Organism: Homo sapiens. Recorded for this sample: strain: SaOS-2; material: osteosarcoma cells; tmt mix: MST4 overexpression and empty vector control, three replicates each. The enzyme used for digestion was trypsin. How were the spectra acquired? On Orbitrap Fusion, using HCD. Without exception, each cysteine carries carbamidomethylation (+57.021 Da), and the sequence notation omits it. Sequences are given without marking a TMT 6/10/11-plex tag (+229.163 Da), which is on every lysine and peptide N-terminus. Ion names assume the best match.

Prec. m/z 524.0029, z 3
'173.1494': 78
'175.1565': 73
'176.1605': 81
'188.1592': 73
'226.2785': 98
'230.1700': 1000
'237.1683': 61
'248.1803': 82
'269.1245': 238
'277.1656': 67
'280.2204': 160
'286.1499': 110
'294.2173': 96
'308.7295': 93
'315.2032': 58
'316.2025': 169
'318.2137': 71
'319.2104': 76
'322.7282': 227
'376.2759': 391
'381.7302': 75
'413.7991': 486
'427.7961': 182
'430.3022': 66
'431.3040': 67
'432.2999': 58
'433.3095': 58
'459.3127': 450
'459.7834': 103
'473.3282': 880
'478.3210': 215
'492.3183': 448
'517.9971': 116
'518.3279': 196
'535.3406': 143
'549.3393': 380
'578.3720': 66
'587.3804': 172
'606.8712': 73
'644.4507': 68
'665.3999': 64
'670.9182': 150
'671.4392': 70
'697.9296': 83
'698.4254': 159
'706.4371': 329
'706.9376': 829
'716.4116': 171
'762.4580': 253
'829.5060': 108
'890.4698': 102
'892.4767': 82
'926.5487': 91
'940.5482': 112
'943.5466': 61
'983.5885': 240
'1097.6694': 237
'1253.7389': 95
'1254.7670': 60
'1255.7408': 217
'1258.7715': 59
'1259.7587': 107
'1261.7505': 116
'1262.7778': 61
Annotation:
230.1700,cleaved tag
237.1683,y2++
294.2173,b1++
322.7282,b2++
376.2759,y1+
427.7961,b4++
473.3282,y2+
492.3183,b5++
517.9971,prec-H2O+++
518.3279,prec-NH3+++
549.3393,b6++
644.4507,b2+
716.4116,y4+
829.5060,y5+
926.5487,y6+
1097.6694,b6+
Suggested sequence: KGPLENPK (99%)
PTMs: only the fixed ones
Precursor error: +0.6 ppm
Matched intensity: 41%
Bonds covered: 7 of 7
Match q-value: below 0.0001
Species: Homo sapiens
Order taken from the database: none